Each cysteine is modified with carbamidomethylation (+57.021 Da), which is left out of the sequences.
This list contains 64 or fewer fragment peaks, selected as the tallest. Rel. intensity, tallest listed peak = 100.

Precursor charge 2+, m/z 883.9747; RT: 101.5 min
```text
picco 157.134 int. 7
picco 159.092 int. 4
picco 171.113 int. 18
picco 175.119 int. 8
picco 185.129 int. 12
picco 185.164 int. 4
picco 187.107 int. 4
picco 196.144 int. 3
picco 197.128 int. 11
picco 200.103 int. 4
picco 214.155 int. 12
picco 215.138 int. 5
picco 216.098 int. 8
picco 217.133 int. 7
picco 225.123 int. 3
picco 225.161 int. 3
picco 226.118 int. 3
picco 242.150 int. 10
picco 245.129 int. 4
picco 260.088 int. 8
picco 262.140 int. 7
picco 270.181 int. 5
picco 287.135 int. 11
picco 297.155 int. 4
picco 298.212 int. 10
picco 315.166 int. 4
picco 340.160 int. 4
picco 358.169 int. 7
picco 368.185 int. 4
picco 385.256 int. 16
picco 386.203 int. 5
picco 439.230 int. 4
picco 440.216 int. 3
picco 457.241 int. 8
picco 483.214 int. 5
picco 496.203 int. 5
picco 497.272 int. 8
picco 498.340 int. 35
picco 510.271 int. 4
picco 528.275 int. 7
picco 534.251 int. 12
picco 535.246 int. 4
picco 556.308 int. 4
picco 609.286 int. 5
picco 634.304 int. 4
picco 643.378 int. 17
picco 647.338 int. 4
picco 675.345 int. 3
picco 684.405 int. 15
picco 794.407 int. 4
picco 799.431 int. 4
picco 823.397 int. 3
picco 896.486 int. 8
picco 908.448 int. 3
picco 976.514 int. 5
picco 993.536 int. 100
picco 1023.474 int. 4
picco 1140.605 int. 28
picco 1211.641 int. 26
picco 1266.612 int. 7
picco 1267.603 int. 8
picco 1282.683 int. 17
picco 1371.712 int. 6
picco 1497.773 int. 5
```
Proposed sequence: VAVSQAAFPPDADIPLR [almost certain, 99%]
PTMs: none; Matched intensity: 61%; Bond coverage: 12 of 16; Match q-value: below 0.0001; Source protein: Transcriptional regulator, TetR family (ttk, Q1LS48); Position in protein: 163-179; Protein's organism: Cupriavidus metallidurans; Precursor neutral mass: 1765.935 Da; Order taken from the database: V1-A2, S4-Q5, A12-D13, P15-L16
Peak identities:
- y1, 175.119
- y3, 385.256
- y4, 498.340
- y6, 684.405
- y7, 799.431
- y8, 896.486
- y9, 993.536
- y9^2, 497.272
- y10, 1140.605
- y11, 1211.641
- y12, 1282.683
- y14, 1497.773
- b2, 171.113
- b3, 270.181
- b6, 556.308
- y9-17, 976.514
- int(VS), 187.107
- int(QA), 200.103
- int(SQ), 216.098
- int(FP-28), 217.133
- int(FP), 245.129
- int(SQA), 287.135
- int(VSQ-18), 297.155
- int(VSQ), 315.166
- int(SQAA), 358.169
- int(PPDAD), 496.203
- int(PPDADI), 609.286
Probable co-eluting peptide: QLSGDPFNNFISANDK/2 at m/z 883.92, with b2 242.150, y2 262.140, b4 386.203, y5 534.251, y6 647.338, y7 794.407, y8 908.448, y11 1266.612

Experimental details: Origin (species): Cupriavidus metallidurans CH34. The proteins underwent trypsin digestion. The spectra come from Orbitrap Exploris 480, and fragmentation was by HCD.